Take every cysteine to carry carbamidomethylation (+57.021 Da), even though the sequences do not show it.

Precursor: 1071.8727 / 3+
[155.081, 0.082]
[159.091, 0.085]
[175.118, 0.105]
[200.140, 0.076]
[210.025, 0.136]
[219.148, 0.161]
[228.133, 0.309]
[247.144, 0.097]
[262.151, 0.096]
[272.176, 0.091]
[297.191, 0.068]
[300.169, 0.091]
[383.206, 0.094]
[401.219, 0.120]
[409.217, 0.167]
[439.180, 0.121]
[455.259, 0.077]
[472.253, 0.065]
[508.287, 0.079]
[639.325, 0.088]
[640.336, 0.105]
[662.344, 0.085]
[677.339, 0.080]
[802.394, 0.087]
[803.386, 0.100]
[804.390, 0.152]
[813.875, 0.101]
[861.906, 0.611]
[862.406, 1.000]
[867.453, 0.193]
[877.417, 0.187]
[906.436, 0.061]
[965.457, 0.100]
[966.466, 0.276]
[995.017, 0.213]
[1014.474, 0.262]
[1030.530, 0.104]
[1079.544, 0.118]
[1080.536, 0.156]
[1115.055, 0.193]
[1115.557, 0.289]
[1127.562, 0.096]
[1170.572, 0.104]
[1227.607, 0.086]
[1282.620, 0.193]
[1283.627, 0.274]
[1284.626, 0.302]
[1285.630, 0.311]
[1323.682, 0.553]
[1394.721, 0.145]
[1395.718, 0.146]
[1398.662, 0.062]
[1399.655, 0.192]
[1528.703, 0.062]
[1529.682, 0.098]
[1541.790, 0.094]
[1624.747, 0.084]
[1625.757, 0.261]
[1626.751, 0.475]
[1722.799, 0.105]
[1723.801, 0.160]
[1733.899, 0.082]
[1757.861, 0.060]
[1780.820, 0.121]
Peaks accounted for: y1 at 175.118 | y6 at 677.339 | y8 at 877.417 | y9 at 1014.474 | y10 at 1127.562 | y12 at 1323.682 | y12^2 at 662.344 | y13 at 1394.721 | y14 at 1541.790 | y16 at 1757.861 | y21^2 at 1115.055 | b2 at 300.169 | b3 at 401.219 | y22-NH3^2 at 1170.572 | y24-H2O^2 at 1284.626 | b3-H2O at 383.206 | a2 at 272.176 | int GGI at 228.133 | int PGGIF at 472.253 | immonium W at 159.091 | y21^2 13C at 1115.557 | y13 13C at 1395.718
Candidate peptides:
#1 WLTLNTQQPGGIFSEFAPVIHAEMTGNVR [probable]
PTMs: none; Formula: C145H221N39O42S; Calculated mass: 3212.6077 Da; Error: -3.6 ppm; Intensity explained: 33%; Bonds covered: 12 of 28; Protein match: Complement C3 (LOC106605128, A0ABM3ETF7); Location: 1108-1136; Precursor neutral mass: 3212.596 Da; Residues whose order the peaks leave open: W1-L2, L4-Q8, P9-F13, S14-E15, P18-V19, A22-E23, M24-V28

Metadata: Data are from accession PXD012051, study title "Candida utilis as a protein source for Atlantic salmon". Biological source: Salmo salar. The sample: material: blood plasma. The sample was digested using trypsin. The peptides were measured on Q Exactive.